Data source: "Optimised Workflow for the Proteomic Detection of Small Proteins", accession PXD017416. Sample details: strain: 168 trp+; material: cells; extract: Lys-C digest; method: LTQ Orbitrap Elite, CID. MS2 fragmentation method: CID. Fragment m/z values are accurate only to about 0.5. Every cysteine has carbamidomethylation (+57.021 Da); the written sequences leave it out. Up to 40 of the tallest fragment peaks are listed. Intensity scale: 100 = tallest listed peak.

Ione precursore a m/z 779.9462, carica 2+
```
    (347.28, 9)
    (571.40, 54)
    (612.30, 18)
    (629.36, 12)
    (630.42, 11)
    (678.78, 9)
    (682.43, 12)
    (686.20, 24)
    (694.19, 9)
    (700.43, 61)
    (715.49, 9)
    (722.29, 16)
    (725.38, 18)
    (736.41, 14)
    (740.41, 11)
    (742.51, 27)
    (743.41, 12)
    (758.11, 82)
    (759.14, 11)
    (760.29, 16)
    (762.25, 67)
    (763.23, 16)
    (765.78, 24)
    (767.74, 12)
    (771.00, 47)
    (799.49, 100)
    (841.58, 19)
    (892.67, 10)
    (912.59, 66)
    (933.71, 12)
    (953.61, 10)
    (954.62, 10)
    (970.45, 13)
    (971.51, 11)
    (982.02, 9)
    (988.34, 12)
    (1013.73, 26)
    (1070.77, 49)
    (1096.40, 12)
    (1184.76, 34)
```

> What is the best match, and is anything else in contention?
LGGFNGTIVEPTILK (confidence 0.99)

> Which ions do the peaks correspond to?
| m/z | ion |
|---|---|
| 347.28 | a4 |
| 571.40 | y5 |
| 629.36 | b7-H2O |
| 682.43 | y6-H2O |
| 700.43 | y6 |
| 760.29 | b8 |
| 771.00 | p-H2O++ |
| 799.49 | y7 |
| 912.59 | y8 |
| 970.45 | b10-H2O |
| 1013.73 | y9 |
| 1070.77 | y10 |
| 1184.76 | y11 |